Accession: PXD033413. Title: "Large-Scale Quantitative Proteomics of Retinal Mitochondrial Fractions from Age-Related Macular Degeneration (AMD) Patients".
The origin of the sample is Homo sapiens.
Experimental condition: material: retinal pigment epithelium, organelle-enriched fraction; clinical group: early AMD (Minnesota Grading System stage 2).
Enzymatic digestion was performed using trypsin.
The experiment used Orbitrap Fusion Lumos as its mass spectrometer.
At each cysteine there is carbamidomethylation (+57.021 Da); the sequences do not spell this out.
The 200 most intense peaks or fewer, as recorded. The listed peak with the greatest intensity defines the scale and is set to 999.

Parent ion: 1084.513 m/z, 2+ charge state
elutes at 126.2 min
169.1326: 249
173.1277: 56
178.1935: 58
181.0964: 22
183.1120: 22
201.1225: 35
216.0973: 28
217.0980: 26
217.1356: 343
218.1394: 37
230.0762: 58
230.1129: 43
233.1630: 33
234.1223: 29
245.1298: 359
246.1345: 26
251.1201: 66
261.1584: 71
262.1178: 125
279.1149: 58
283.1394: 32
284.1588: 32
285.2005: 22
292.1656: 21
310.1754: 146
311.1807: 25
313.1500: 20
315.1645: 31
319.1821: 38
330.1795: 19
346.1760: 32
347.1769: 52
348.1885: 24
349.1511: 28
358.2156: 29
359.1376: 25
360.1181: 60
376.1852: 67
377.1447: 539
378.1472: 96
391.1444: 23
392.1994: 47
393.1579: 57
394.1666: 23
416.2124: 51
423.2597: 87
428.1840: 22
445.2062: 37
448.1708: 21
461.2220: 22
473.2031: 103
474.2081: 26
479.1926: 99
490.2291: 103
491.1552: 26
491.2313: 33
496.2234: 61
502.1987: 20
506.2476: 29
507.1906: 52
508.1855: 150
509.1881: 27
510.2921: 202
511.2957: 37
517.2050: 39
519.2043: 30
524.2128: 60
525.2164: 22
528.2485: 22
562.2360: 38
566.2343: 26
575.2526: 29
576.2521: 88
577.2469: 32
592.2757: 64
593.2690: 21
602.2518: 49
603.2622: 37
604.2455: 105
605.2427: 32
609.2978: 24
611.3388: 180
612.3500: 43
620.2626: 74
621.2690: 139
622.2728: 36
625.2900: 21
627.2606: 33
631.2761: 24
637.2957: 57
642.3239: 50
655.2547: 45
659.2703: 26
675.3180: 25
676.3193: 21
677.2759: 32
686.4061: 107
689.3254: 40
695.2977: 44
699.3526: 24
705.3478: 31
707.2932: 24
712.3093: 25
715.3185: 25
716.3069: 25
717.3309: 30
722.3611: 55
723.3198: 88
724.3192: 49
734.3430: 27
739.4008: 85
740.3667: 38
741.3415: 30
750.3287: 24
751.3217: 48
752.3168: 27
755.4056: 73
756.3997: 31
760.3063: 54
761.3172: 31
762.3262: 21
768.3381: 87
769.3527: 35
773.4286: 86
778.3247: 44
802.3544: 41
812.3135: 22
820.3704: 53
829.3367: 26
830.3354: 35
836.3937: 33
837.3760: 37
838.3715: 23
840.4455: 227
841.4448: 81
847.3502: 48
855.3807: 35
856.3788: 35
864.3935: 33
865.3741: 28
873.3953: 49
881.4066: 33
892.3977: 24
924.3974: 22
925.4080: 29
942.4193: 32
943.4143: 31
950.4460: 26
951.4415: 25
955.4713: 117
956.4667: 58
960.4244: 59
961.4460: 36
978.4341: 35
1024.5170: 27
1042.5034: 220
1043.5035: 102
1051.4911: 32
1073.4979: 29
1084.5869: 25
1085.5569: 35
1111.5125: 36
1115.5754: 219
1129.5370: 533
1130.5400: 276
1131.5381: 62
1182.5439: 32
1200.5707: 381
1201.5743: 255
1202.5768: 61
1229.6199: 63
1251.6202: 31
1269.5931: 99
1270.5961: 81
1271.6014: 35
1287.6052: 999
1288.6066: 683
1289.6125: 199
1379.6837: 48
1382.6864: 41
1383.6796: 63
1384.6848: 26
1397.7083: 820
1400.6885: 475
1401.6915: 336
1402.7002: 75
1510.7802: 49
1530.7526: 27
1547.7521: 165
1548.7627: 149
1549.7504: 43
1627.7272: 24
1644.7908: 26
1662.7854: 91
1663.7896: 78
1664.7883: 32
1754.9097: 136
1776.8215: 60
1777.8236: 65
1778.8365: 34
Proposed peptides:
#1 LMFNDFLSASSDTQTSLYK - 99%
Modified residues: none
Molecular formula: C96H146N22O33S
Calculated monoisotopic mass: 2167.0143 Da
Matched intensity: 63%
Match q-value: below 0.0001
From protein: Hydroxymethylglutaryl-CoA synthase, mitochondrial (HMGCS2, P54868)
Position in protein: 315-333
Neutral mass: 2167.011 Da
Residues whose order the peaks leave open: L1-M2, Y18-K19
Fragment ions:
* 1287.6052 = y12
* 1288.6066 = y12 M+1
* 377.1447 = internal-FND
* 1129.5370 = y10
* 1400.6885 = y13
* 1200.5707 = y11
* 245.1298 = b2
* 217.1356 = a2
* 1401.6915 = y13 M+1
* 1130.5400 = y10 M+1
* 1201.5743 = y11 M+1
* 840.4455 = y7
* 1042.5034 = y9
* 510.2921 = y4
* 1289.6125 = y12 M+2
* 611.3388 = y5
* 1547.7521 = y14
* 508.1855 = internal-MFND
* 1548.7627 = y14 M+1
* 310.1754 = y2
* 621.2690 = b5
* 262.1178 = internal-FN
* 955.4713 = y8
* 604.2455 = b5-NH3
* 490.2291 = internal-NDFL
* 1043.5035 = y9 M+1
* 1269.5931 = y12-H2O
* 378.1472 = internal-FND M+1
* 1662.7854 = y15
* 768.3381 = b6
* 423.2597 = y3
* 739.4008 = y6
* 841.4448 = y7 M+1
* 1270.5961 = y12-H2O M+1
* 1663.7896 = y15 M+1
* 1402.7002 = y13 M+2
* 261.1584 = internal-FL
* 376.1852 = internal-DFL
* 251.1201 = internal-MF-CO
* 1777.8236 = y16 M+1
* 592.2757 = y11-NH3^2+
* 1383.6796 = y13-H2O M+1
* 1131.5381 = y10 M+2
* 1202.5768 = y11 M+2
* 524.2128 = internal-FNDF
* 1776.8215 = y16
* 279.1149 = internal-MF
* 956.4667 = y8 M+1
* 230.0762 = internal-ND
* 393.1579 = internal-MFN
* 173.1277 = internal-LS-CO
* 392.1994 = b3
* 230.1129 = internal-TQ
* 1382.6864 = y13-H2O
* 218.1394 = a2 M+1
* 511.2957 = y4 M+1
* 622.2728 = b5 M+1
* 201.1225 = internal-LS
* 1271.6014 = y12-H2O M+2
* 1778.8365 = y16 M+2
* 491.2313 = internal-NDFL M+1
* 233.1630 = internal-FL-CO
* 864.3935 = b7-NH3
* 1664.7883 = y15 M+2
* 506.2476 = b4
* 234.1223 = internal-FN-CO
* 509.1881 = internal-MFND M+1
* 950.4460 = b8-H2O
* 246.1345 = b2 M+1
* 1384.6848 = y13-H2O M+2
* 311.1807 = y2 M+1
* 951.4415 = b8-H2O M+1
* 750.3287 = b6-H2O
* 348.1885 = internal-FLS
* 391.1444 = internal-SSDT
* 525.2164 = internal-FNDF M+1
* 183.1120 = internal-LS-H2O
* 292.1656 = y2-H2O
* 330.1795 = internal-FLS-H2O